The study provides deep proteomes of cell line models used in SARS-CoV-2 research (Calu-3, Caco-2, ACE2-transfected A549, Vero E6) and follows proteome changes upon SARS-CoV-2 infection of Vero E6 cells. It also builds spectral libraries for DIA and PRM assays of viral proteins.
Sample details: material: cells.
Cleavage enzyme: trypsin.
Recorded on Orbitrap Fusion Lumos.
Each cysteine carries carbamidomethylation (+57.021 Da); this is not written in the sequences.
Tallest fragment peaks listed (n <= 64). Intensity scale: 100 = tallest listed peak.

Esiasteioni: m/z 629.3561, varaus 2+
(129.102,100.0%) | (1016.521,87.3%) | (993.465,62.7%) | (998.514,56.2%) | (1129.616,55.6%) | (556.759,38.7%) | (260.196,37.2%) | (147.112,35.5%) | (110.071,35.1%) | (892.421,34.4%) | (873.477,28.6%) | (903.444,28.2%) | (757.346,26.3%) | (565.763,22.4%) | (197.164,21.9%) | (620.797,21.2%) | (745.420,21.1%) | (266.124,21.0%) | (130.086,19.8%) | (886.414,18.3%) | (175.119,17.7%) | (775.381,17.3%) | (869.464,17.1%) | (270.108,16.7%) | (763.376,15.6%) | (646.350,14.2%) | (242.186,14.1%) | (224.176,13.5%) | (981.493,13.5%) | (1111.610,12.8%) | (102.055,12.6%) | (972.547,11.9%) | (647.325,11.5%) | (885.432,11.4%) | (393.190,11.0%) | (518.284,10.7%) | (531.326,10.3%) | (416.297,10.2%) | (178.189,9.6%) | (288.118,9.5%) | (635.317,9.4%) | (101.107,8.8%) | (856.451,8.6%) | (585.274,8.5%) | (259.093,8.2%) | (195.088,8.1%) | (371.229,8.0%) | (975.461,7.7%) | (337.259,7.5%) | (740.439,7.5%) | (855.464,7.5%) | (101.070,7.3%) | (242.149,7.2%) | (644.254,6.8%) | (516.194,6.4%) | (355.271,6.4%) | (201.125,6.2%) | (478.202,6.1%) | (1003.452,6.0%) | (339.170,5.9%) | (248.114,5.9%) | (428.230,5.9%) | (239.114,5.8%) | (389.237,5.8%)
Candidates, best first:
  RIVELEEEIK [80%]
  KNAAIIEEELK [10%]
  anything else [10%]
The evidence is split between these peptides.
Annotated peaks (top candidate): 101.107 imm. K | 102.055 imm. E | 129.102 y1-H2O | 130.086 y1-NH3 | 147.112 y1 | 242.186 y2-H2O | 260.196 y2 | 371.229 y3-H2O | 389.237 y3 | 518.284 y4 | 647.325 y5 | 740.439 b6 | 869.464 b7 | 981.493 b8-NH3 | 998.514 b8 | 1111.610 b9